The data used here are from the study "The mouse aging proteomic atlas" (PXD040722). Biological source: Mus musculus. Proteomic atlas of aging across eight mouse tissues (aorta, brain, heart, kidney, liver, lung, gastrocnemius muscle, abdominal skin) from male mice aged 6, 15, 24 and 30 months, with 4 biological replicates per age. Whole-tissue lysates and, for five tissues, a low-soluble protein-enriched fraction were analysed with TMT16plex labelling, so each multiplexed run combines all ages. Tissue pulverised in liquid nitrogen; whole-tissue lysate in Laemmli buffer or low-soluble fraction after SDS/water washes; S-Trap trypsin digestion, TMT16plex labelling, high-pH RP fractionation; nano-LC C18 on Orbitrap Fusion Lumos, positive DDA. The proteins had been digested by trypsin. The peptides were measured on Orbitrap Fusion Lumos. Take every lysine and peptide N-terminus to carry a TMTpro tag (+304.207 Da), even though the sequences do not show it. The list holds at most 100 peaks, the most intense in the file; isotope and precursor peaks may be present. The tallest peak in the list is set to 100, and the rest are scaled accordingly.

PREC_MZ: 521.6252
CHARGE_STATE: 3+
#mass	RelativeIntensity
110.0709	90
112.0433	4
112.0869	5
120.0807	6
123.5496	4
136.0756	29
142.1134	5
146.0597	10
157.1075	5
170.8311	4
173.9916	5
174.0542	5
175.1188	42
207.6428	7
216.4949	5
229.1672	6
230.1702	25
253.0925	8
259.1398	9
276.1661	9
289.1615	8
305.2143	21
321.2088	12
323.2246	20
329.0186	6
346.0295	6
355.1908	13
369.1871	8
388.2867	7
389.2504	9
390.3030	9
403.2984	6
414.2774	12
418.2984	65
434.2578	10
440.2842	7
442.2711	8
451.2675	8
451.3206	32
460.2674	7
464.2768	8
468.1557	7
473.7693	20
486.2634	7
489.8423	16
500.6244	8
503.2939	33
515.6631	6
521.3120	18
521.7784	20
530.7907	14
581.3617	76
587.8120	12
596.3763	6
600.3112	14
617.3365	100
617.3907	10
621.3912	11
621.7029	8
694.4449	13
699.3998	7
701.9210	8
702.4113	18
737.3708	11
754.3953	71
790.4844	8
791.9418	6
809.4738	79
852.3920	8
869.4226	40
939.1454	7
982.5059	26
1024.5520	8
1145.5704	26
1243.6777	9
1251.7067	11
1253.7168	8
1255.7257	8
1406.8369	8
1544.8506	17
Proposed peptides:
#1 LYLDHNNLTR | 99%
PTMs: only the fixed ones | Chemical formula: C63[13C]7H112N18[15N]2O20 | Precursor error: +0.0 ppm | Share of listed intensity explained: 64% | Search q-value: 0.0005 | Source protein: Fibromodulin (Fmod, P50608) | Protein positions: 160-169 | Neutral mass: 1561.854 Da | Stretches of unproven order: none
Ion assignments: 110.0709 = Imm-H, 112.0869 = Imm-R-NH3, 136.0756 = Imm-Y, 157.1075 = y1-H2O, 175.1188 = y1, 253.0925 = DH internal, 259.1398 = y2-NH3, 276.1661 = y2, 305.2143 = cleaved tag, 369.1871 = y6-NH3²⁺, 389.2504 = y3, 390.3030 = a1, 418.2984 = b1, 473.7693 = b5²⁺, 486.2634 = y4-NH3, 503.2939 = y4, 530.7907 = b6²⁺, 581.3617 = b2, 587.8120 = b7²⁺, 600.3112 = y5-NH3, 617.3365 = y5, 694.4449 = b3, 737.3708 = y6-NH3, 754.3953 = y6, 809.4738 = b4, 852.3920 = y7-NH3, 869.4226 = y7, 982.5059 = y8, 1145.5704 = y9